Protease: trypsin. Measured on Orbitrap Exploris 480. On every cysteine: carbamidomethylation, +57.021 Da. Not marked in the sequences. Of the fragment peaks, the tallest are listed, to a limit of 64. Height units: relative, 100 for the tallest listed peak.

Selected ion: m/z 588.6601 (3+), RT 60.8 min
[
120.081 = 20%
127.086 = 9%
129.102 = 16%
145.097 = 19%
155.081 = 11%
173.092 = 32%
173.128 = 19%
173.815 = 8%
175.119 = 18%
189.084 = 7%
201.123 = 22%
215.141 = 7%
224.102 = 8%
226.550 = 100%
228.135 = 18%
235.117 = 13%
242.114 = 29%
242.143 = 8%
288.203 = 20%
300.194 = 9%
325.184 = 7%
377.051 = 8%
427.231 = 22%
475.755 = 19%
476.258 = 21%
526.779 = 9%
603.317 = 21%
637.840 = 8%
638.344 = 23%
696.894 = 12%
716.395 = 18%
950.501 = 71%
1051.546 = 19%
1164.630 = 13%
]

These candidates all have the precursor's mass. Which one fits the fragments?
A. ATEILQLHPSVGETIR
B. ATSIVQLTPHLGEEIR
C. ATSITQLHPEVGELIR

Select B (ATSIVQLTPHLGEEIR). Matching the b and y ions to the spectrum gives 3 for A, 10 for B and 3 for C.

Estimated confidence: confident
Annotated peaks: 950.50 [y8] | 173.09 [b2] | 242.11 [b3-18] | 638.34 [y11-17^2] | 427.23 [y7^2] | 201.12 [int(SI)] | 603.32 [y5] | 476.26 [y8^2 M+1] | 288.20 [y2] | 1051.55 [y9] | 475.76 [y8^2] | 173.13 [int(SI-28)] | 145.10 [a2] | 228.14 [int(VQ)] | 716.40 [y6] | 175.12 [y1] | 1164.63 [y10] | 235.12 [int(PH)] | 155.08 [b2-18] | 300.19 [int(SIV)] | 637.84 [y11-18^2]